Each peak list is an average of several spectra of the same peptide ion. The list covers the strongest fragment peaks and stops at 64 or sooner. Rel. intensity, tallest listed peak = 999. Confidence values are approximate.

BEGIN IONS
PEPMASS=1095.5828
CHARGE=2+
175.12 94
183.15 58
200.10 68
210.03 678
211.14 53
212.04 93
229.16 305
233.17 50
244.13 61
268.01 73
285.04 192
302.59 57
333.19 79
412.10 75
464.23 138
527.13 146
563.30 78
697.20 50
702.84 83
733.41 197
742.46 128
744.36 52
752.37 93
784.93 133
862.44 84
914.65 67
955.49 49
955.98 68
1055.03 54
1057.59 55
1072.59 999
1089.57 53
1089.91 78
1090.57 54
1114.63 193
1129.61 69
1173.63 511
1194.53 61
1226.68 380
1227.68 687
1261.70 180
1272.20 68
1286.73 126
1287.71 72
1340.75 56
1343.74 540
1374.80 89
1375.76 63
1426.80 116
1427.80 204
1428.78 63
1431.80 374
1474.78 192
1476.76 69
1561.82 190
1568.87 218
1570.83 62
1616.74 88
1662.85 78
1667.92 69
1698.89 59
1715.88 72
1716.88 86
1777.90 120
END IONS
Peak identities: 175.12 -> y1, 333.19 -> y3, 464.23 -> y4, 563.30 -> y5, 733.41 -> y7, 862.44 -> y8, 1072.59 -> y10, 1173.63 -> y11, 1286.73 -> y12, 1343.74 -> y13, 1474.78 -> y14, 1561.82 -> y15, 1662.85 -> y16, 1777.90 -> y17, 1287.71 -> y12 iso1
What it could be:
1. C(myr)VDTSMGLTPLEGLVMGTR: near certain, 99%
Share of listed intensity explained: 36% | Protein match: Acetate kinase (ackA, P0A6A3) | Residues whose order the peaks leave open: C1-V2, P10-L11, G13-L14, G17-T18

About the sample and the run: The sample was obtained from Escherichia coli. Dissociation method: HCD.